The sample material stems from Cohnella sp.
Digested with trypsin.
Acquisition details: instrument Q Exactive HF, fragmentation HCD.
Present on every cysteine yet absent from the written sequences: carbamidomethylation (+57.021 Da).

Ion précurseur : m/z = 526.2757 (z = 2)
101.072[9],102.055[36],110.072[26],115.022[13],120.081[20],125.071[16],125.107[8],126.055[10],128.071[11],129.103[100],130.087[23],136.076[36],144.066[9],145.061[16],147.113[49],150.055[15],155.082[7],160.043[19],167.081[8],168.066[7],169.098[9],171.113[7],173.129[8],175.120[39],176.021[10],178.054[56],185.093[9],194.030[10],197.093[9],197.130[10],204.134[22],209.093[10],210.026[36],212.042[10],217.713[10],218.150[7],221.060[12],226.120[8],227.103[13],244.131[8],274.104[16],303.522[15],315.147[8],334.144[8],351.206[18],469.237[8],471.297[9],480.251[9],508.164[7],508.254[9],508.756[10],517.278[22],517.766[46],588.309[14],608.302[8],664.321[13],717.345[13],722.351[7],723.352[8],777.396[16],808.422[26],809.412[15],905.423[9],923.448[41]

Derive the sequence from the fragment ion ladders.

The neutral mass of the precursor (m/z 526.2757, 2+) is 1050.537 Da.

Reading from the C-terminal end, the y series starts at water plus a proton (19.018):
y1 147.113: +128.095 = K
y2 204.134: +57.021 = G
y3 351.206: +147.072 = F
y4 480.251: +129.045 = E
y5 608.302: +128.051 = Q
y7 808.422: +200.120 = a gap (could be L/I + S, or T + V, in either order)
y8 923.448: +115.026 = D
Intact peptide (MH+) less the final y ion: 128.10 = K

b ions read from the N-terminal end; the starting point is a proton (1.007):
b2 244.131: +243.124 = a gap (could be D + K, or R + S, in either order)
b? 905.423: +661.292 = an open gap
Subtracting water and the last b ion from MH+: 128.11 = K

Combined: KD(200.120 Da)QEFGK. These steps give only the mass of each gap.

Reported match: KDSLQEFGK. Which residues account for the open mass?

The gap of 200.120 is SL, calculated 200.116.
Total: 1050.535 Da calculated, 1050.537 Da from the precursor.

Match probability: 99%
Peak identities: [(101.072, "imm(Q)"), (102.055, "imm(E)"), (120.081, "imm(F)"), (129.103, "y1-H2O"), (130.087, "y1-NH3"), (147.113, "y1"), (204.134, "y2"), (226.120, "b2-H2O"), (227.103, "b2-NH3"), (244.131, "b2"), (351.206, "y3"), (480.251, "y4"), (517.278, "precursor-H2O 2+"), (517.766, "precursor-NH3 2+"), (608.302, "y5"), (808.422, "y7"), (905.423, "b8"), (923.448, "y8")]